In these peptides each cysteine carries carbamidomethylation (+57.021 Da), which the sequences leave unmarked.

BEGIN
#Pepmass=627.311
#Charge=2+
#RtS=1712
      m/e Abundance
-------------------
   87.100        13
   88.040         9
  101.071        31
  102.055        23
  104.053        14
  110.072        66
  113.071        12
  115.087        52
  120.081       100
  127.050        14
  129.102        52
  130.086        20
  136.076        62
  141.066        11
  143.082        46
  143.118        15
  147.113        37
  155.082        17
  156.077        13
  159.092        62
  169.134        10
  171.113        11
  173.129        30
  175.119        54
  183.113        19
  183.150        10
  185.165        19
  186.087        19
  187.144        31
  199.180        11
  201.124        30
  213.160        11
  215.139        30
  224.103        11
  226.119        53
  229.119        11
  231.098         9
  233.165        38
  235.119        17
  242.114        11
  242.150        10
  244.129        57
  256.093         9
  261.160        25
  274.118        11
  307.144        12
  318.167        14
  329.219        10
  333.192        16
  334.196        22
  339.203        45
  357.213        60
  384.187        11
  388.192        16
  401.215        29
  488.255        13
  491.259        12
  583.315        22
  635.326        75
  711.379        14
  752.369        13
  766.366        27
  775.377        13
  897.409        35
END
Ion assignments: 175.119 y1+ +R, 401.215 y3+ +PE, 635.326 y5+ +PH, 318.167 y5++, 766.366 y6+ +M, 897.409 y7+ +M, 143.082 b1+ +[+43.0058]-V, 244.129 b2+ +T, 357.213 b3+ +I, 488.255 b4+ +M, 384.187 y3-NH3+, 226.119 b2-H2O+, 339.203 b3-H2O+, 115.087 a1+, 329.219 a3+, 102.055 imm. E, 104.053 imm. M, 110.072 imm. H
Leading candidate: [+43.0058]-VTIMMPHPER (90%)
Modified residues: carbamylation on the N-terminus; Chemical formula: C53H88N16O15S2; Calculated mass: 1252.6056 Da; Matched intensity: 41%; Bond coverage: 7 of 9; Species: Vibrio anguillarum

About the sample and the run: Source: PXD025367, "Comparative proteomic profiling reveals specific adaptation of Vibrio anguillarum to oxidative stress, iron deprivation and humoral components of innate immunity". The sample derives from Vibrio anguillarum. Digest: trypsin. Recorded with HCD fragmentation (instrument: Q Exactive).